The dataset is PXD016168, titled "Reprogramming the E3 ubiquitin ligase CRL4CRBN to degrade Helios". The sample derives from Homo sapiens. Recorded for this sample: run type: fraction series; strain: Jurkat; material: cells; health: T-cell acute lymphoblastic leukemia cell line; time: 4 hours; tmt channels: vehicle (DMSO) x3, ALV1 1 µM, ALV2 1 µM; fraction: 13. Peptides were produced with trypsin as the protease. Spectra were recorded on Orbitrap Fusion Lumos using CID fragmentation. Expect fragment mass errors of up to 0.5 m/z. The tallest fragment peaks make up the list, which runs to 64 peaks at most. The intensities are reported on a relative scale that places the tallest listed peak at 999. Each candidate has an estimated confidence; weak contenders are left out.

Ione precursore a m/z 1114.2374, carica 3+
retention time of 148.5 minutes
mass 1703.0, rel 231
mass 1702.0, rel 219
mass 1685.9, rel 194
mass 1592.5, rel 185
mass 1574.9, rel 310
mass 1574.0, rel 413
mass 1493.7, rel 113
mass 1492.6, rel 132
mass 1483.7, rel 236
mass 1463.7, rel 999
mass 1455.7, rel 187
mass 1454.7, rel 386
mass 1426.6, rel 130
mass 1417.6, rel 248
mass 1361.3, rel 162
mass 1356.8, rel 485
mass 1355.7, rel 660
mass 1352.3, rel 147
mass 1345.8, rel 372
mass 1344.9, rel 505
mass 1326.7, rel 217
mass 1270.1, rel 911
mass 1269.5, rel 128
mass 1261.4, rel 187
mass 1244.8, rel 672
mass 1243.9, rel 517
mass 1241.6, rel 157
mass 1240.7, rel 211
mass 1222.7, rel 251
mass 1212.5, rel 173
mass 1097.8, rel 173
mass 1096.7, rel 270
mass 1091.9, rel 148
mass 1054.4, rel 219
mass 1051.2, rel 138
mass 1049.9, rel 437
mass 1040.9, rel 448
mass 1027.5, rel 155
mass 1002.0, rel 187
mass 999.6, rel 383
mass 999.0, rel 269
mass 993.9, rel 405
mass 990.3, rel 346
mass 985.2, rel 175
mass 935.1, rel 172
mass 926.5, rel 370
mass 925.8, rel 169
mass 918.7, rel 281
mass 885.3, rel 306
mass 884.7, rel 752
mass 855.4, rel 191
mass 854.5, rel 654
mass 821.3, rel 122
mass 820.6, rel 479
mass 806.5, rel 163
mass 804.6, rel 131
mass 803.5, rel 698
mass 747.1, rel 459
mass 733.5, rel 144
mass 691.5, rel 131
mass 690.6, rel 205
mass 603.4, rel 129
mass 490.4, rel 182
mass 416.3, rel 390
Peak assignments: 490.4 (y2 +NK[+229.1629]); 603.4 (y3 +I); 690.6 (y4 +S); 803.5 (y5 +L); 918.7 (y6 +D); 1243.9 (y9 +EPV); 1344.9 (y10 +T); 1574.0 (y12 +TQ); 1702.0 (y13 +Q); 993.9 (y15(2+) +HF); 1051.2 (y16(2+) +D); 416.3 (b2 +[+229.1629]-GE); 854.5 (b6); 1240.7 (b10); 1355.7 (b11 +D); 747.1 (b12(2+) +H); 820.6 (b13(2+) +F); 884.7 (b14(2+) +Q); 935.1 (b15(2+) +T); 999.0 (b16(2+) +Q); 1049.9 (b17(2+) +T); 1212.5 (b20(2+) +EPV); 1269.5 (b21(2+) +D); 1426.6 (b24(2+) +LSI); 1483.7 (b25(2+) +N); 1096.7 (y8-H2O); 1091.9 (y17-H2O(2+)); 1222.7 (b10-H2O); 804.6 (y5 iso1); 855.4 (b6 iso1); 1241.6 (b10 iso1); 1345.8 (y10 iso1); 1356.8 (b11 iso1); 1574.9 (y12 iso1); 1703.0 (y13 iso1)
What it could be:
1. [+229.1629]-GEPPEDSLSVDHFQTQTEPVDLSINK[+229.1629] 0.99
Elemental formula: C140[13C]8H232N34[15N]2O51 | Calculated monoisotopic mass: 3339.6876 Da | Precursor mass error: +0.8 ppm | Bond coverage: 16 of 25 | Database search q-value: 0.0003 | Source protein: Krueppel-like factor 12 (KLF12, Q9Y4X4) | Precursor neutral mass: 3339.690 Da | Residues the ladder does not order: G1-E2, P3-D6, S7-V10, E18-V20